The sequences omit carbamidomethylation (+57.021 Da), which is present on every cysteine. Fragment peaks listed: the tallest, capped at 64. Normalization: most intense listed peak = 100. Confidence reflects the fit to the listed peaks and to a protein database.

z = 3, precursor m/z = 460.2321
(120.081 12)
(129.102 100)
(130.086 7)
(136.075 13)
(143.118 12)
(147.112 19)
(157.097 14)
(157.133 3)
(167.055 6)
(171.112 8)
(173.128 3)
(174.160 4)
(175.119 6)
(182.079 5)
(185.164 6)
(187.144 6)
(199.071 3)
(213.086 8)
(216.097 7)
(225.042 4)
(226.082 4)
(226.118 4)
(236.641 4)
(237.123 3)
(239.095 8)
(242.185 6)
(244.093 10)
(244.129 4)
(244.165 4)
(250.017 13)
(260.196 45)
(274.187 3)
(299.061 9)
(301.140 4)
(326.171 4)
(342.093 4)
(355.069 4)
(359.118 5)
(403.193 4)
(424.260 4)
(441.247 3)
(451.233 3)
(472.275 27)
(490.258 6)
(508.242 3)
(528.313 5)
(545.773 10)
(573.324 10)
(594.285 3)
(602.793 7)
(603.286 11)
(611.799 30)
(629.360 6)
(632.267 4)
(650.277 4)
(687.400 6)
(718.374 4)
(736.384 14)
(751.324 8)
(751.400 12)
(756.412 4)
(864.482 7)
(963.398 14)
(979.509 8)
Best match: GVNEDKYTPDLK, probability 0.99
Chemical formula: C60H95N15O22
Calculated mass: 1377.6776 Da
Intensity explained: 64%
Taxon: Candida albicans
Neutral mass: 1377.674 Da
Termini: one end was not made by the enzyme
Residues the ladder does not order: G1-V2, N3-E4, P9-D10
Annotation: 129.102 a2; 260.196 y2; 611.799 y10^2+; 472.275 y4; 147.112 y1; 157.097 b2; 736.384 y6; 136.075 Y immonium; 603.286 y10-17^2+; 573.324 y5; 545.773 y9-18^2+; 244.093 NE internal; 213.086 PD internal; 979.509 y8; 216.097 NE-28 internal; 602.793 y10-18^2+; 130.086 y1-17; 864.482 y7; 242.185 y2-18; 490.258 y8^2+; 359.118 NED internal; 236.641 y4^2+; 244.129 DK internal; 326.171 PDL internal; 226.082 NE-18 internal; 718.374 y6-18; 508.242 DKYT internal

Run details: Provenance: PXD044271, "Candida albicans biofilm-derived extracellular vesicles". Species sampled: Candida albicans. Proteomic identification of proteins carried by extracellular vesicles isolated from 48-h biofilms of Candida albicans, used to study the vesicles' roles in caspofungin tolerance, biofilm detachment and proteolytic activity. The deposited run covers vesicles from strain SC5314. enzyme=trypsin. Mass spectrometer: Q Exactive HF.